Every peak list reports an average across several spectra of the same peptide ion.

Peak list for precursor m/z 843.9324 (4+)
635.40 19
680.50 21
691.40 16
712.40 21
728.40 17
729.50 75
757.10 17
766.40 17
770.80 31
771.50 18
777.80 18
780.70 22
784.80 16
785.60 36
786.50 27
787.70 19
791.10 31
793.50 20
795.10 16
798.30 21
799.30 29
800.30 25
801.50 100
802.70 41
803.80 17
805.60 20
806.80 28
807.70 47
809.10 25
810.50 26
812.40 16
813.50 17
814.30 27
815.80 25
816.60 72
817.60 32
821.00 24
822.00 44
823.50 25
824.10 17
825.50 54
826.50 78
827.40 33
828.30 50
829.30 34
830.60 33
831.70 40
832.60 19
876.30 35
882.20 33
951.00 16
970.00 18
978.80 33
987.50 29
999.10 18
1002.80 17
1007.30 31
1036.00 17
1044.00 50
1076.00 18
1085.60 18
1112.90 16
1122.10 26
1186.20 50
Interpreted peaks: 729.50 [y7], 816.60 [y8], 793.50 [y14++], 1044.00 [y18++], 1122.10 [y20++], 801.50 [b6], 780.70 [b13++], 951.00 [b16++], 987.50 [y17++ or y26+++], 1186.20 [y21++ or b20++], 817.60 [y8 13C]
Shortlist:
1. IYHC[Carbamidomethyl]NINSQGVIC[Carbamidomethyl]LDILKDNWSPALTISK, probability 0.90
Monoisotopic mass: 3371.7006 Da; Matched intensity: 26%; Order not shown by the fragments: I1-I6, N7-Q9, G10-V11, I12-C13, L14-D15, L17-W21, P23-K29

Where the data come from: organism=Homo sapiens. Fragmented by CID. The fragment scans are low resolution (about ±0.5 m/z).